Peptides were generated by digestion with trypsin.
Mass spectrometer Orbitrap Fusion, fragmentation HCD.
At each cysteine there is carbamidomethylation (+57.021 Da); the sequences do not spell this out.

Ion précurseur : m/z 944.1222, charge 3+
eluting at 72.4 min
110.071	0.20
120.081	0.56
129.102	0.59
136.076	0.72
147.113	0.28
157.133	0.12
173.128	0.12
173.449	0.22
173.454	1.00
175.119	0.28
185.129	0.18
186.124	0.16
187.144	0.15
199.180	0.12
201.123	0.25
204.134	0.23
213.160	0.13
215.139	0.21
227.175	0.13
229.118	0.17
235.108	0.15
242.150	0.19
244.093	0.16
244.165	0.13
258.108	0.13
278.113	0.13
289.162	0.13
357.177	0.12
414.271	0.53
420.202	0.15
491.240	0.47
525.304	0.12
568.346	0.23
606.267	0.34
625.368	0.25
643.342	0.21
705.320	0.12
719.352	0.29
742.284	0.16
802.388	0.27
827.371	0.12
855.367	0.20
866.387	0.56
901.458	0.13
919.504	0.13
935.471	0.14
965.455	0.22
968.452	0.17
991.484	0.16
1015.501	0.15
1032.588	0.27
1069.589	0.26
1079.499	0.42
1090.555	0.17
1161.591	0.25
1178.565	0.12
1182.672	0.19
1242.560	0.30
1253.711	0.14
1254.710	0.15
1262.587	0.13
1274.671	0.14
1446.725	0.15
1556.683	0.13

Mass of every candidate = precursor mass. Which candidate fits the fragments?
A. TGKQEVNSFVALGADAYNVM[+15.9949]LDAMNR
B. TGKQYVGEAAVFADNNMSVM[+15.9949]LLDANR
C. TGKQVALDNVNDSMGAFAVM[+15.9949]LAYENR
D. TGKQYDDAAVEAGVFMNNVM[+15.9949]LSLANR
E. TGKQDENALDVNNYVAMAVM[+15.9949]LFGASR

A (TGKQEVNSFVALGADAYNVM[+15.9949]LDAMNR). Matched ions (b and y): 16 for A, 4 for B, 2 for C, 4 for D and 1 for E.

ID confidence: 99%
Explained peaks:
| m/z | ion |
|---|---|
| 120.081 | Imm-F |
| 136.076 | Imm-Y |
| 175.119 | y1+ |
| 242.150 | int(ALG) |
| 244.093 | int(GAD) |
| 258.108 | int(ADA) |
| 289.162 | y2+ |
| 357.177 | int(QEV) |
| 420.202 | y3+ |
| 491.240 | y4+ |
| 606.267 | y5+ |
| 643.342 | b6+ |
| 719.352 | y6+ |
| 802.388 | y7-CH4SO+ |
| 866.387 | y7+ |
| 901.458 | y8-CH4SO+ |
| 965.455 | y8+ |
| 991.484 | b9+ |
| 1015.501 | y9-CH4SO+ |
| 1079.499 | y9+ |
| 1090.555 | b10+ |
| 1161.591 | b11+ |
| 1178.565 | y10-CH4SO+ |
| 1242.560 | y10+ |
| 1262.587 | b24-H2O++ |
| 1274.671 | b12+ |
| 1556.683 | y14+ |
Probable second peptide in the scan: IDYNQALDEALVQPLGK, 2+, precursor 944.00. Ions: y1+ 147.113, y2+ 204.134, b2+ 229.118, y4+ 414.271, b6+ 705.320, y10+ 1069.589, y11+ 1182.672, y12+ 1253.711